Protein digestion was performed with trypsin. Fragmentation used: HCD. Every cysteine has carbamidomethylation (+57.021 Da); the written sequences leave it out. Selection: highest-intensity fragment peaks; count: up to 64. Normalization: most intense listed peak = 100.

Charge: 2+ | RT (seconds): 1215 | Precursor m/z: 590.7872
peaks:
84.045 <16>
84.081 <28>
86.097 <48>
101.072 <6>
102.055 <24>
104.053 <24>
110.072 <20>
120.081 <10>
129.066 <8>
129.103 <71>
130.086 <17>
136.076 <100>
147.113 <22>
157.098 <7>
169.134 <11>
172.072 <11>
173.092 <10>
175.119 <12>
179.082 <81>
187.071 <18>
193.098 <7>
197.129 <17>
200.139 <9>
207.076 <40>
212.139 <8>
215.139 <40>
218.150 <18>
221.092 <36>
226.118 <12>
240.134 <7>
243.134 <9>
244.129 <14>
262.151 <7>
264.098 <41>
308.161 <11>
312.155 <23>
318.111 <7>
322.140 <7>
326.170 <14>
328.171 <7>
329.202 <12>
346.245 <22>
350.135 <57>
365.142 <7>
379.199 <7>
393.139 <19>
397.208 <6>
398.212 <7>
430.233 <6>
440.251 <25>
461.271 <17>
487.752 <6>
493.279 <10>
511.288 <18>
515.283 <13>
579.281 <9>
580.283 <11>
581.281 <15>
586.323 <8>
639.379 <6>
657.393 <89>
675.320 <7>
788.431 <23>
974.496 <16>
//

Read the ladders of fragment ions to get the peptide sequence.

The precursor's neutral mass is 1179.560 Da, given m/z 590.7872 and charge 2+.

y series, read from the C-terminus, starting from water plus a proton (19.018):
y1 147.113: +128.095 = K
y2 218.150: +71.037 = A
y3 346.245: +128.095 = K
y4 461.271: +115.026 = D
y6 657.393: +196.122 = a gap that fits P + V (order open)
y7 788.431: +131.038 = M
y 974.496: +186.065 = a gap that fits W, or A + D, or E + G (order open)
Final y -> MH+: 206.07 = Y with the terminal +43.01

b series, read from the N-terminus, beginning at a proton (1.007):
b1 207.076: +206.069 = Y with the terminal +43.01
b2 264.098: +57.022 = G
b3 393.139: +129.041 = E

Combined: [+43.0058]-YGEM<gap 196.122>DKAK. These steps give only the mass of each gap.

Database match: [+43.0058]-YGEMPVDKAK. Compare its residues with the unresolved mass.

Gap 196.122 -> PV (196.121)
Calculated mass 1179.559 Da; observed 1179.560 Da.

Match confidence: confident
Ion assignments: 84.045 -> immonium E-H2O, 84.081 -> immonium K-NH3, 102.055 -> immonium E, 104.053 -> immonium M, 129.103 -> y1-H2O+, 130.086 -> y1-NH3+, 136.076 -> immonium Y, 147.113 -> y1+, 169.134 -> internal PV-CO, 179.082 -> a1+, 187.071 -> internal GE, 197.129 -> internal PV, 200.139 -> y2-H2O+, 207.076 -> b1+, 218.150 -> y2+, 244.129 -> internal DK, 264.098 -> b2+, 312.155 -> internal PVD, 318.111 -> internal GEM, 328.171 -> internal MPV, 329.202 -> y6++, 346.245 -> y3+, 365.142 -> a3+, 393.139 -> b3+, 440.251 -> internal PVDK, 461.271 -> y4+, 487.752 -> y9++, 511.288 -> internal PVDKA, 639.379 -> y6-H2O+, 657.393 -> y6+, 788.431 -> y7+, 974.496 -> y9+